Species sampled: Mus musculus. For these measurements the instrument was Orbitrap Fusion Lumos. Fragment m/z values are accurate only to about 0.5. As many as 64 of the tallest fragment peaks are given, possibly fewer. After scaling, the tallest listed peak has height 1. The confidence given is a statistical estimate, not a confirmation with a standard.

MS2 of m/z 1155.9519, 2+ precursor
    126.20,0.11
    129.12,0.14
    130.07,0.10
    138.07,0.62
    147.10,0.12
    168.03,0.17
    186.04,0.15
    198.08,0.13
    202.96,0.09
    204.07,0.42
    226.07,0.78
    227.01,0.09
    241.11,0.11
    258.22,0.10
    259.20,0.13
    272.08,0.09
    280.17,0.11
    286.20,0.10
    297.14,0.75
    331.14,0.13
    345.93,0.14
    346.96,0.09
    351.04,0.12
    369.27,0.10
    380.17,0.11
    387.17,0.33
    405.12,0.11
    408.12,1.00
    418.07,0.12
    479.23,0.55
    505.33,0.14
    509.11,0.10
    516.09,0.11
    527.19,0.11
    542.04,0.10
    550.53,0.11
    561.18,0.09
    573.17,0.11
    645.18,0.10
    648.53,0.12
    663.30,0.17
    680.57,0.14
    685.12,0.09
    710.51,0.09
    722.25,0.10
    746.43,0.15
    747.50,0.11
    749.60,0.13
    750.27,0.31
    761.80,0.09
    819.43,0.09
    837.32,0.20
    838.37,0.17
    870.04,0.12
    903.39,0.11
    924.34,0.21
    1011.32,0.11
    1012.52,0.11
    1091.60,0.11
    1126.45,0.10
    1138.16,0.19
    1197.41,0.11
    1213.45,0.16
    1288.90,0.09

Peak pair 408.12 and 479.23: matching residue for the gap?
A difference of 71.11 is observed; it matches alanine (A), residue mass 71.04.

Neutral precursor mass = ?
The neutral mass is 2309.889 Da, from (m/z − 1.00728) × 2.

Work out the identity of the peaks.
y1 +K (147.10) | y3 +EE (405.12) | y5 +EE (663.30) | y6 +S (750.27) | y7 +S (837.32) | y8 +S (924.34) | y9 +S (1011.32) | y10 +D (1126.45) | y11 +S (1213.45) | b3 +(-17.03)-QAP (280.17) | b4 +Q (408.12) | b5 +A (479.23) | b8 +AGD (722.25) | y1-H2O (129.12) | y3-H2O (387.17) | a4 (380.17)

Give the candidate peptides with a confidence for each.
(-17.03)-QAPQAAGDSSSDSDSSSSEEEEK (0.99)

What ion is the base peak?
The peak at m/z 408.12 is the ion b4, which here means the first 4 residues (QAPQ), charge 1+.

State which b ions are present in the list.
b3, b4, b5 and b8.

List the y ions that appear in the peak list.
y1, y3, y5, y6, y7, y8, y9, y10 and y11.